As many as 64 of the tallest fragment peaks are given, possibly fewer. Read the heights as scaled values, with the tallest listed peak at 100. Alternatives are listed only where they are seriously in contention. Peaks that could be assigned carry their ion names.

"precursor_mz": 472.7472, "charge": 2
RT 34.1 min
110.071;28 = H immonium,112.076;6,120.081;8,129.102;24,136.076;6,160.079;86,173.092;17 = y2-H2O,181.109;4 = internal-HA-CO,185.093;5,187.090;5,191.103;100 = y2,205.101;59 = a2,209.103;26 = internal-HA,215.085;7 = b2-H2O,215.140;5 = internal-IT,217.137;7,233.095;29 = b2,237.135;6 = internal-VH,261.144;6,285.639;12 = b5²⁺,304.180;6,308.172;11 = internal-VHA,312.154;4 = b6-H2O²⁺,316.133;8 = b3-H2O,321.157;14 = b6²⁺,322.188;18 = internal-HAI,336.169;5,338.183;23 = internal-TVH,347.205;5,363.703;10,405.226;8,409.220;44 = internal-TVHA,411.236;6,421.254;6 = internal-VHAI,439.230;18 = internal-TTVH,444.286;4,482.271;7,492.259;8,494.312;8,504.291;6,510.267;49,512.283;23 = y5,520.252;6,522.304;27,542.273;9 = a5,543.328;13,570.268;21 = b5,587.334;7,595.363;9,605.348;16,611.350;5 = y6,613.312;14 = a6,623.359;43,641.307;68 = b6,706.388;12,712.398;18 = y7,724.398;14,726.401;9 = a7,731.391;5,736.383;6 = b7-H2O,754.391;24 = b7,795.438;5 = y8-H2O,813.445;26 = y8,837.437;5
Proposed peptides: {"MTTVHAITA": "99%"}
Formula: C40H69N11O13S
Calculated monoisotopic mass: 943.4797 Da
Bond coverage: 7 of 8
Organism: Homo sapiens
Neutral mass: 943.480 Da
Order taken from the database: T8-A9

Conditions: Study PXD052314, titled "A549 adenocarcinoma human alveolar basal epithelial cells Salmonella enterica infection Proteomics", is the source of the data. The study's record names Escherichia coli and Homo sapiens. Sample conditions: strain: A549; material: cells. Proteolytic digestion was not part of the sample preparation. The mass spectrometer used was Orbitrap Exploris 480, with HCD as the fragmentation method.